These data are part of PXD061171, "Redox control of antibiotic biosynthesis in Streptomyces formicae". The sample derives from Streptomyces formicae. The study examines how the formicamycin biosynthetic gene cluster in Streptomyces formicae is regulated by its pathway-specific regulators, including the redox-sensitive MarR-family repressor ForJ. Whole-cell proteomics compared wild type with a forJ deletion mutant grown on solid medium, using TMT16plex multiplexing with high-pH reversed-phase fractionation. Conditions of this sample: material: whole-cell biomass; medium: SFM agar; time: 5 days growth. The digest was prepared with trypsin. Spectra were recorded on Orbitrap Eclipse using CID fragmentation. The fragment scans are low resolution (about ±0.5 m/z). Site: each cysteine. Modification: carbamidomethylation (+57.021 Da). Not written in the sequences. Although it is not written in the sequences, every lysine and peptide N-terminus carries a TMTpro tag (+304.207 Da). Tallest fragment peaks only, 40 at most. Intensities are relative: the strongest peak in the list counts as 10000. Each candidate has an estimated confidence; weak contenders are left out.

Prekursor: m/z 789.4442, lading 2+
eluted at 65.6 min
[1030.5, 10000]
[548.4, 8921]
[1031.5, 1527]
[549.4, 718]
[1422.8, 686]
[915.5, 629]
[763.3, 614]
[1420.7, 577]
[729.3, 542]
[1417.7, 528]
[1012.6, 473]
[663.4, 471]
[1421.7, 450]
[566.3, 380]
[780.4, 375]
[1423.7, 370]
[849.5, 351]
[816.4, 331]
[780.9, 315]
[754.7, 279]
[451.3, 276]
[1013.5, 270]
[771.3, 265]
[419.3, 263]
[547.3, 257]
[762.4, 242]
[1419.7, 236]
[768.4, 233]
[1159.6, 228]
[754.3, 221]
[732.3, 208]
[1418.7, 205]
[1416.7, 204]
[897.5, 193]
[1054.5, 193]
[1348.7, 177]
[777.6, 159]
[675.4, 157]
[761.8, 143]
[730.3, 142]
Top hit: NFYSVDPK (confidence 99%)
PTMs: only the fixed ones
Elemental formula: C61[13C]14H114N12[15N]4O20
Monoisotopic mass: 1576.8746 Da
Bonds covered: 7 of 7
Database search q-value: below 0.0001
Order taken from the database: none
Marked peaks:
[1030.5, 10000] <b6>
[548.4, 8921] <y2>
[1031.5, 1527] <b6+i>
[549.4, 718] <n/a>
[1422.8, 686] <n/a>
[915.5, 629] <b5>
[763.3, 614] <n/a>
[1420.7, 577] <n/a>
[729.3, 542] <b3>
[1417.7, 528] <n/a>
[1012.6, 473] <n/a>
[663.4, 471] <y3>
[1421.7, 450] <n/a>
[566.3, 380] <b2>
[780.4, 375] <n/a>
[1423.7, 370] <n/a>
[849.5, 351] <y5>
[816.4, 331] <b4>
[780.9, 315] <n/a>
[754.7, 279] <n/a>
[451.3, 276] <y1>
[1013.5, 270] <n/a>
[771.3, 265] <n/a>
[419.3, 263] <b1>
[547.3, 257] <n/a>
[762.4, 242] <y4>
[1419.7, 236] <n/a>
[768.4, 233] <n/a>
[1159.6, 228] <y7>
[754.3, 221] <n/a>
[732.3, 208] <n/a>
[1418.7, 205] <n/a>
[1416.7, 204] <n/a>
[897.5, 193] <b5-H2O>
[1054.5, 193] <n/a>
[1348.7, 177] <n/a>
[777.6, 159] <n/a>
[675.4, 157] <n/a>
[761.8, 143] <n/a>
[730.3, 142] <b3+i>